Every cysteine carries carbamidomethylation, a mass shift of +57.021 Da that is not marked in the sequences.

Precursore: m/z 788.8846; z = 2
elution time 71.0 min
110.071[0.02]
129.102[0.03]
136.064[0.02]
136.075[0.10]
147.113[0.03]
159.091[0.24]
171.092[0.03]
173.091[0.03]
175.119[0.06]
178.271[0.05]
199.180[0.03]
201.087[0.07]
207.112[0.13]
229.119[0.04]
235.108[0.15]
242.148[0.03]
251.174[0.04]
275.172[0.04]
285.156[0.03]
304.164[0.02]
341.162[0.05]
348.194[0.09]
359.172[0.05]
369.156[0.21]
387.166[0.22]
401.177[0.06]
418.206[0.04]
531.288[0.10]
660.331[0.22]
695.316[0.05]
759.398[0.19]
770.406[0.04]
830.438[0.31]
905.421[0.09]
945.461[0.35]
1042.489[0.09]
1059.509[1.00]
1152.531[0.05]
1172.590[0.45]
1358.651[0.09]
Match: AYINEPTQENLER
Probability: 95%
PTMs: none
Chemical formula: C67H105N19O25
Error: +1.1 ppm
Explained intensity: 18%
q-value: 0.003
Precursor neutral mass: 1575.755 Da
Residues the ladder does not order: A1-Y2, N4-Q8, N10-L11
Fragment assignments: {"y1": 175.119, "y2": 304.164, "y4": 531.288, "y5": 660.331, "b2": 235.108, "b3": 348.194, "a2": 207.112, "imm Y": 136.075}

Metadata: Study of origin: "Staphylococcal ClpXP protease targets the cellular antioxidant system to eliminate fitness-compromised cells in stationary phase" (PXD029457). Sample: Staphylococcus aureus. Protein cleavage by trypsin. Analysis was carried out on Orbitrap Fusion Lumos.